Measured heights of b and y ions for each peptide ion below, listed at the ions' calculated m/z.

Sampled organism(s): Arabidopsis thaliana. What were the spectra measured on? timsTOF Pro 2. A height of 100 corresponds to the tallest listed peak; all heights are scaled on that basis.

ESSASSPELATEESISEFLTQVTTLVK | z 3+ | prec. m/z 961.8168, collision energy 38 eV
BEGIN PEAKS
mz=359.265 int=40 y(3)
mz=460.313 int=32 y(4)
mz=462.183 int=52 b(5)
mz=561.361 int=11 y(5)
mz=660.429 int=49 y(6)
mz=775.310 int=19 b(8)
mz=788.488 int=43 y(7)
mz=888.395 int=33 b(9)
mz=889.535 int=36 y(8)
mz=912.485 int=54 y(16)²⁺
mz=959.432 int=20 b(10)
mz=998.528 int=100 y(18)²⁺
mz=1002.619 int=5 y(9)
mz=1060.479 int=50 b(11)
mz=1149.688 int=52 y(10)
mz=1189.522 int=33 b(12)
mz=1278.730 int=51 y(11)
mz=1318.564 int=66 b(13)
mz=1365.762 int=49 y(12)
END PEAKS

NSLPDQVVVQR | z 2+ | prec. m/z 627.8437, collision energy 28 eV
BEGIN PEAKS
mz=303.178 int=38 y(2)
mz=315.166 int=100 b(3)
mz=402.246 int=53 y(3)
mz=501.314 int=46 y(4)
mz=600.383 int=49 y(5)
mz=728.441 int=38 y(6)
mz=754.373 int=25 b(7)
mz=843.468 int=36 y(7)
mz=940.521 int=92 y(8)
mz=1053.605 int=86 y(9)
mz=1140.637 int=25 y(10)
END PEAKS

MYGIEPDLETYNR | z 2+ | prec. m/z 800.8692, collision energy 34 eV
BEGIN PEAKS
mz=352.133 int=65 b(3)
mz=452.225 int=38 y(3)
mz=465.217 int=32 b(4)
mz=553.273 int=54 y(4)
mz=594.259 int=28 b(5)
mz=691.312 int=58 b(6)
mz=795.400 int=77 y(6)
mz=910.427 int=37 y(7)
mz=919.423 int=42 b(8)
mz=1007.479 int=100 y(8)
mz=1048.466 int=49 b(9)
mz=1136.522 int=15 y(9)
mz=1249.606 int=47 y(10)
mz=1306.627 int=25 y(11)
END PEAKS

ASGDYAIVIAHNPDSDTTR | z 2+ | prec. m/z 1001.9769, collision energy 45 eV
BEGIN PEAKS
mz=565.225 int=100 b(6)
mz=678.309 int=38 b(7)
mz=777.378 int=49 b(8)
mz=791.353 int=64 y(7)
mz=905.396 int=33 y(8)
mz=1042.455 int=49 y(9)
mz=1113.492 int=47 y(10)
mz=1325.644 int=39 y(12)
END PEAKS

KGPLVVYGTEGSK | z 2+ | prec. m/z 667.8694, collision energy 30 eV
BEGIN PEAKS
mz=291.166 int=30 y(3)
mz=420.209 int=83 y(4)
mz=495.329 int=100 b(5)
mz=578.278 int=83 y(6)
mz=594.397 int=81 b(6)
mz=741.341 int=58 y(7)
mz=757.461 int=71 b(7)
mz=840.410 int=32 y(8)
mz=939.478 int=53 y(9)
mz=1044.572 int=7 b(10)
mz=1052.562 int=38 y(10)
mz=1188.626 int=33 b(12)
mz=1206.636 int=46 y(12)
END PEAKS

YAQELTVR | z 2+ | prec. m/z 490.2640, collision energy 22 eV
BEGIN PEAKS
mz=375.235 int=86 y(3)
mz=488.319 int=57 y(4)
mz=492.209 int=81 b(4)
mz=617.362 int=100 y(5)
mz=706.341 int=47 b(6)
mz=745.420 int=58 y(6)
mz=816.457 int=95 y(7)
END PEAKS

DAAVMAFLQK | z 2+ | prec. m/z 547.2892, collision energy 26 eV
BEGIN PEAKS
mz=258.108 int=100 b(3)
mz=535.324 int=58 y(4)
mz=606.361 int=53 y(5)
mz=737.401 int=58 y(6)
mz=907.507 int=50 y(8)
END PEAKS

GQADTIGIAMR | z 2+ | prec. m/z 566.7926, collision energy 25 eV
BEGIN PEAKS
mz=257.124 int=96 b(3)
mz=377.197 int=6 y(3)
mz=473.199 int=66 b(5)
mz=490.281 int=81 y(4)
mz=547.302 int=65 y(5)
mz=586.283 int=6 b(6)
mz=660.386 int=45 y(6)
mz=761.434 int=53 y(7)
mz=876.461 int=40 y(8)
mz=947.498 int=100 y(9)
END PEAKS

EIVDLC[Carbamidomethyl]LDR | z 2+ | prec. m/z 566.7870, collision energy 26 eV
BEGIN PEAKS
mz=243.134 int=45 b(2)
mz=290.146 int=61 y(2)
mz=342.202 int=42 b(3)
mz=403.230 int=73 y(3)
mz=457.229 int=50 b(4)
mz=563.261 int=41 y(4)
mz=676.345 int=86 y(5)
mz=791.372 int=100 y(6)
mz=890.440 int=47 y(7)
END PEAKS

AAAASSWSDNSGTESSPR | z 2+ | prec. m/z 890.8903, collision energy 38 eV
BEGIN PEAKS
mz=272.172 int=91 y(2)
mz=285.156 int=51 b(4)
mz=446.236 int=100 y(4)
mz=733.348 int=86 y(7)
mz=820.380 int=47 y(8)
mz=934.422 int=76 y(9)
mz=1049.449 int=73 y(10)
mz=1136.481 int=89 y(11)
mz=1322.561 int=11 y(12)
mz=1422.577 int=37 b(15)
END PEAKS